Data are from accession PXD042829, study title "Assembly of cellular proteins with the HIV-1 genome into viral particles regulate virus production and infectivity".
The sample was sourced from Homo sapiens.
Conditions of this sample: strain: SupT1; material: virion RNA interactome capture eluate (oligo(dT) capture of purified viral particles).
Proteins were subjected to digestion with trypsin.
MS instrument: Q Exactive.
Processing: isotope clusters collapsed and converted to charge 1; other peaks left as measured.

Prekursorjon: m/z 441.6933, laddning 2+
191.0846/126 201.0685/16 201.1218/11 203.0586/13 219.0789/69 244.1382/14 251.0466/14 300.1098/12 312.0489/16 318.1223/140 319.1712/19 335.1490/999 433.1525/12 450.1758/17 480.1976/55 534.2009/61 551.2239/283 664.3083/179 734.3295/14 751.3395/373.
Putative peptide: MSITDC(+57.02)R, probability 99%
Calculated monoisotopic mass: 881.3735 Da
Precursor error: -1.7 ppm
Intensity explained: 94%
Backbone bonds with an ion: 5 of 6
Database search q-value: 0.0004
Protein match: Ribonuclease pancreatic (RNASE1, P61823)
Taxon: Bos taurus
Specificity: one end was not made by the enzyme
Residues the ladder does not order: C6-R7
Marked peaks: 335.1490 (y2 +C(+57.02)R) | 450.1758 (y3 +D) | 551.2239 (y4 +T) | 664.3083 (y5 +I) | 751.3395 (y6 +S) | 219.0789 (b2 +MS) | 318.1223 (y2-NH3) | 433.1525 (y3-NH3) | 534.2009 (y4-NH3) | 201.0685 (b2-H2O) | 191.0846 (a2) | 201.1218 (internal SI)